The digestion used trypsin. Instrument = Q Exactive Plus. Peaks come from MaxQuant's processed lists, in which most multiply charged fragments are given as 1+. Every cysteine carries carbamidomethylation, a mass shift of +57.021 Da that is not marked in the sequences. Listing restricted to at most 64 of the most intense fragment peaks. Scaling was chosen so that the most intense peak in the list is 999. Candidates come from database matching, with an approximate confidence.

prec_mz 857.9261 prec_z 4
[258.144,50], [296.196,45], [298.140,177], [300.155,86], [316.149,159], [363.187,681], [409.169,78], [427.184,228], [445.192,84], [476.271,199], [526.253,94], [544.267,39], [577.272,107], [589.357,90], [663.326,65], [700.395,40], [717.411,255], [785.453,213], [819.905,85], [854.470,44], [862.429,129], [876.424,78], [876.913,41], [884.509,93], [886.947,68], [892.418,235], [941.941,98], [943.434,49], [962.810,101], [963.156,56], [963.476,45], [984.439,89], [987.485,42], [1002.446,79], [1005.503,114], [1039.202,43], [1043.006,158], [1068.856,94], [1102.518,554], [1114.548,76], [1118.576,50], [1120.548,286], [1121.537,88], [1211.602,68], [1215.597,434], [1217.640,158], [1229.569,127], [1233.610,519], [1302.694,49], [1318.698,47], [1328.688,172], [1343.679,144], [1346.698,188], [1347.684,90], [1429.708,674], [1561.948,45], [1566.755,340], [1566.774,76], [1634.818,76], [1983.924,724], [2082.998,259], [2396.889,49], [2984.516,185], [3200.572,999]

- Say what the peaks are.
  363.187 (y3 +SEK), 476.271 (y4 +I), 589.357 (y5 +L), 717.411 (y6 +Q), 854.470 (y7 +H), 1114.548 (y9 +EM), 1229.569 (y10 +D), 1429.708 (y12 +SL), 1566.755 (y13 +H), 876.424 (y15++ +NA), 941.941 (y16++ +M), 1983.924 (y17 +T), 2082.998 (y18 +V), 2984.516 (y26), 3200.572 (y28 +SE), 316.149 (b3 +EVS), 445.192 (b4 +E), 544.267 (b5 +V), 1005.503 (b9), 1233.610 (b11 +DI), 1346.698 (b12 +L), 258.144 (y2-H2O), 700.395 (y6-NH3), 663.326 (y11-NH3++), 298.140 (b3-H2O), 427.184 (b4-H2O), 526.253 (b5-H2O), 987.485 (b9-H2O), 1102.518 (b10-H2O), 1215.597 (b11-H2O), 1328.688 (b12-H2O), 1318.698 (a12)

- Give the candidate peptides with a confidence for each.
  EVSEVTGRFDILVTMNAHSLDEMHQLISEK
Confidence: almost certain

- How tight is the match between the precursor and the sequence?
  The calculated value is m/z 857.9261, and the resulting error is 0.0 ppm.

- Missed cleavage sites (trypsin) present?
  Yes: after R8 (1 in all).

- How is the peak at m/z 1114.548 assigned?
  The ion at m/z 1114.548 is y9, corresponding to the last 9 residues (EMHQLISEK), charge 1+.